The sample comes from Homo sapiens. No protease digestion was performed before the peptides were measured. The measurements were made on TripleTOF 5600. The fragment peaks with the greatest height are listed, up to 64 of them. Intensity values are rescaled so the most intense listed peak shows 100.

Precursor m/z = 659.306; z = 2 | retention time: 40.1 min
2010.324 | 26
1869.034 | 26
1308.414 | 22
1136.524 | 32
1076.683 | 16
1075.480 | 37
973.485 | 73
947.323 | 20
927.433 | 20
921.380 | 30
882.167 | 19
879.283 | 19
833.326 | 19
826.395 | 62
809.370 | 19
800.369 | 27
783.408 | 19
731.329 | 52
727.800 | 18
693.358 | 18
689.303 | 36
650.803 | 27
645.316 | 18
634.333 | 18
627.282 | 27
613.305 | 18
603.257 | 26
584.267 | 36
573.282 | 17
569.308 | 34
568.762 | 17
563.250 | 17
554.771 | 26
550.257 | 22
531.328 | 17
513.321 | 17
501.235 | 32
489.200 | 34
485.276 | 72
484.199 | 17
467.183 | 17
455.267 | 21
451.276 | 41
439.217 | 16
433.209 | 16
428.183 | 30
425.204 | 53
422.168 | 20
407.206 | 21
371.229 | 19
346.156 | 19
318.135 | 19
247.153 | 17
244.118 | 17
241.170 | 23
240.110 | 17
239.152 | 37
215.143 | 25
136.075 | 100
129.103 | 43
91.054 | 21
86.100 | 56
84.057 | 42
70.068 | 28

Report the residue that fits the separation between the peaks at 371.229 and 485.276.
The observed gap, 114.047, agrees with the residue mass of asparagine (N), 114.043.

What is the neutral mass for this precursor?
The neutral mass is 1316.597 Da, from (m/z − 1.00728) × 2.

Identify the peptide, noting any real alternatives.
LEKNPDEFYY
Probability correct: 0.95

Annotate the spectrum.
  70.07 Imm-P
  136.08 Imm-Y
  215.14 a2
  371.23 b3
  485.28 b4
  489.20 int. PDEF
  568.76 b9^2
  650.80 precursor-NH3^2
  809.37 b7-NH3
  826.40 b7
  833.33 y6
  1075.48 y8
  1136.52 b9

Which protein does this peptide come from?
Probable U3 small nucleolar RNA-associated protein 11 (UTP11, Q9Y3A2), residues 59 to 68.

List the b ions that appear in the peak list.
b3, b4, b7 and b9.

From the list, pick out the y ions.
y6 and y8.

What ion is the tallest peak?
The peak at m/z 136.075 comes from Imm-Y, that is, the immonium ion of tyrosine.